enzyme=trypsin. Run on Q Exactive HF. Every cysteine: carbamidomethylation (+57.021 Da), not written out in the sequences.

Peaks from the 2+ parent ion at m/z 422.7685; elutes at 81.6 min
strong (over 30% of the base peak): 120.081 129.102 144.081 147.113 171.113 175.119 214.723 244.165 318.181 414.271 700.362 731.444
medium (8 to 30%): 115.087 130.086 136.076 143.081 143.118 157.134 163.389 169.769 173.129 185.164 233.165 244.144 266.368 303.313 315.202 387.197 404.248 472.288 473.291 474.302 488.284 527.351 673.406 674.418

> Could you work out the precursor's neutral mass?
Result 843.522 Da; calc: (m/z − 1.00728) × 2.

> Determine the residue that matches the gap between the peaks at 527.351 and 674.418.
Spacing 147.067 -> phenylalanine (F), residue mass 147.068.

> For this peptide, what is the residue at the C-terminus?
It is lysine (K).

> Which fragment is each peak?
147.11: y1 +K, 244.17: y2 +P, 315.20: y3 +A, 414.27: y4 +V, 527.35: y5 +I, 674.42: y6 +F, 731.44: y7 +G, 171.11: b2 +IG, 318.18: b3 +F, 129.10: y1-H2O, 130.09: y1-NH3, 143.12: a2, 120.08: imm F

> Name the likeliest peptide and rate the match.
IGFIVAPK
Confidence: 0.99
Alternative assignments: none

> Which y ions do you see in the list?
y1, y2, y3, y4, y5, y6 and y7.

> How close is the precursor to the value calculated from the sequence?
+0.7 ppm, based on a calculated m/z of 422.7682.

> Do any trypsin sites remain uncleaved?
There are none.

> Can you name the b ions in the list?
b2 and b3.